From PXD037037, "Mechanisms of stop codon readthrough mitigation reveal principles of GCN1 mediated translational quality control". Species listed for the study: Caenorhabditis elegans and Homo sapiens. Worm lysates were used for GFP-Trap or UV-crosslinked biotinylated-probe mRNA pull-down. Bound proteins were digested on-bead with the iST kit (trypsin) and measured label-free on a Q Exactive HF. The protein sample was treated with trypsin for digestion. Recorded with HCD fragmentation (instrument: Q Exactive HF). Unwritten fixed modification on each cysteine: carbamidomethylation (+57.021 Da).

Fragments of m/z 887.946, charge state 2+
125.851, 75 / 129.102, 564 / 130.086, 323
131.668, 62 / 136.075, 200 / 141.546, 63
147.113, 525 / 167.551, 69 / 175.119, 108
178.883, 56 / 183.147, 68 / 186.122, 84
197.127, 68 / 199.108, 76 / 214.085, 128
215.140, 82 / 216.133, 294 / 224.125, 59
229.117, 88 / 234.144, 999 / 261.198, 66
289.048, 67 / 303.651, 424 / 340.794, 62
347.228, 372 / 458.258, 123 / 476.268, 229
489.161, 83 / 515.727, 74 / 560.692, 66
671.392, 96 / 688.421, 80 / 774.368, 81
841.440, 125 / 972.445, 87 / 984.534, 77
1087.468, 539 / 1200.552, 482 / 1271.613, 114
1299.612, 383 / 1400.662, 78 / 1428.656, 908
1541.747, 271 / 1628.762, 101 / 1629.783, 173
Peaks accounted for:
147.11: y1 +K
234.14: y2 +S
347.23: y3 +L
476.27: y4 +E
688.42: y6 +LV
972.45: b8
1087.47: b9 +D
1200.55: b10 +L
1299.61: b11 +V
1428.66: b12 +E
1541.75: b13 +L
1628.76: b14 +S
129.10: y1-H2O
130.09: y1-NH3
216.13: y2-H2O
458.26: y4-H2O
671.39: y6-NH3
1400.66: a12
229.12: DL internal
Putative IDs: {"(-17.03)-QAFEELRDDLVELSK": "99%"}
Chemical formula: C78H123N19O28; Explained intensity: 71%; Bonds covered: 7 of 14; Protein match: Pumilio homolog 3 (PUM3, Q15397); Position in protein: 197-211; Taxon: Homo sapiens; Precursor neutral mass: 1773.877 Da; Order not shown by the fragments: Q1-D8